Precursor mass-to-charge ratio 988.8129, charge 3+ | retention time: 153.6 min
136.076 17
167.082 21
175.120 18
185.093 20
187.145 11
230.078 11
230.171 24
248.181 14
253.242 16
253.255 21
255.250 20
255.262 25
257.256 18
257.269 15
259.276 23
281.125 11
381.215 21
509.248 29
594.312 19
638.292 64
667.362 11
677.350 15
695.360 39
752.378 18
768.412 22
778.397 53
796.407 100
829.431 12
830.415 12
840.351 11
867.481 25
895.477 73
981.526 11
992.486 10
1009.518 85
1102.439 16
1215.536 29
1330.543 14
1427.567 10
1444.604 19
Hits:
  (tmt)-YGGSTTVNPSLTINDLDFSDEGNYR (0.90)
PTMs: a TMT 6/10/11-plex tag on the N-terminus
Molecular formula: C125[13C]4H195N32[15N]O47
Monoisotopic mass: 2963.3988 Da
Intensity explained: 75%
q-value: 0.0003
Taxon: Mytilus galloprovincialis
Residues the ladder does not order: Y1-S4, P9-I13, N14-D15, D17-F18, S19-D20, G22-Y24
Fragment ions: 136.08 = imm(Y), 167.08 = internal PS-H2O, 175.12 = y1, 185.09 = internal PS, 230.08 = internal ND, 230.17 = cleaved tag, 509.25 = y4, 594.31 = b4, 638.29 = y5, 667.36 = a5, 677.35 = b5-H2O, 695.36 = b5, 768.41 = a6, 778.40 = b6-H2O, 796.41 = b6, 840.35 = y7, 867.48 = a7, 895.48 = b7, 981.53 = a8, 992.49 = b8-NH3, 1009.52 = b8, 1102.44 = y9, 1215.54 = y10, 1427.57 = y12-NH3, 1444.60 = y12

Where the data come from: Taxonomy: Mytilus galloprovincialis. Sample conditions: material: oocytes; multiplexed conditions: seawater control, DMSO 1.5 M, ethylene glycol 1.5 M, each cryoprotectant with flash freezing or monitored slow freezing; fraction: 3. The enzyme used for digestion was trypsin. These spectra were measured on LTQ Orbitrap Elite.